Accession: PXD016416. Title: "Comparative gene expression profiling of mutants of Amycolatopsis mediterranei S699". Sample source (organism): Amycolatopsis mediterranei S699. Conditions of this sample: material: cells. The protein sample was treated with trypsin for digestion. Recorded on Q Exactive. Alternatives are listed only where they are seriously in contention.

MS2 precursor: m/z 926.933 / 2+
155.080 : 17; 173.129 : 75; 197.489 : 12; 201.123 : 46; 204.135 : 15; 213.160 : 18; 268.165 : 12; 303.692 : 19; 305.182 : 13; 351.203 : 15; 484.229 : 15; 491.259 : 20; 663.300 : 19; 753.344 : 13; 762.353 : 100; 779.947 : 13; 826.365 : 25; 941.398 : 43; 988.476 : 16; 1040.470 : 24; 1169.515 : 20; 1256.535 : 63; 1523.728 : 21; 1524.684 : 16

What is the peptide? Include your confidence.
TVEPGLSEVDYGDWTGK
Confidence: secure, 99%

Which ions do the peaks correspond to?
y2 (204.135); y3 (305.182); y4 (491.259); y6 (663.300); y7 (826.365); y8 (941.398); y9 (1040.470); y10 (1169.515); y11 (1256.535); y14 (1523.728); y14(2+) (762.353); b2 (201.123); y14-H2O(2+) (753.344); a2 (173.129); PG internal (155.080); PGL internal (268.165)

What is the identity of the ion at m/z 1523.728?
At m/z 1523.728 the ion is y14, which denotes the last 14 residues (PGLSEVDYGDWTGK), charge 1+.

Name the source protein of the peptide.
Phosphoglycerate mutase (RAM_23610, A0A9R0NYZ6), residues 76 to 92.

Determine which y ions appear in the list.
y2, y3, y4, y6, y7, y8, y9, y10, y11 and y14.

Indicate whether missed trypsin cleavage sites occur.
None were missed.